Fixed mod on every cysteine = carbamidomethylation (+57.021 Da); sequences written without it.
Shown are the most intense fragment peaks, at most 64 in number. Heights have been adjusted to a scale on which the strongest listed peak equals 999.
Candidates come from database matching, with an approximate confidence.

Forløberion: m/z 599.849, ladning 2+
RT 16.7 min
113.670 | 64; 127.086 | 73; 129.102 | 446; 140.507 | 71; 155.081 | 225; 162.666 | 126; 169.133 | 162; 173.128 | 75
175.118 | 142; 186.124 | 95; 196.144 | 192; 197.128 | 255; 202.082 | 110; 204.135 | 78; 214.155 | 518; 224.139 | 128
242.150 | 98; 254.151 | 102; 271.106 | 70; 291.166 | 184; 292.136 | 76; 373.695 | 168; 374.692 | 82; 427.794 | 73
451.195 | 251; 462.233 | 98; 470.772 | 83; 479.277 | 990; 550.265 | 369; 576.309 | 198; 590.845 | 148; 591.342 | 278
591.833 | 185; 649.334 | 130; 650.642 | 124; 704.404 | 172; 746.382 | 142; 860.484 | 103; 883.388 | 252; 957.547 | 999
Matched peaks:
175.118 y1 +R
576.309 y5
704.404 y6 +K
957.547 y9 +PGV
479.277 y9^2
242.150 b2 +QL
224.139 b2-H2O
214.155 a2
590.845 precursor-H2O^2
127.086 int PG-CO
155.081 int PG
186.124 int GK
254.151 int PGV
What it could be:
1. QLPGVKSEGKR [high]
Mods: none | Cleavages seen: 4 of 10 | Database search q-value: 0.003 | Order taken from the database: Q1-L2, P3-V5, S7-K10

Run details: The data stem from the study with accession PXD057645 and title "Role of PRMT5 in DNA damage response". Species sampled: Homo sapiens. Cleaved with trypsin. Note that the data were acquired on Orbitrap Exploris 240 with HCD fragmentation.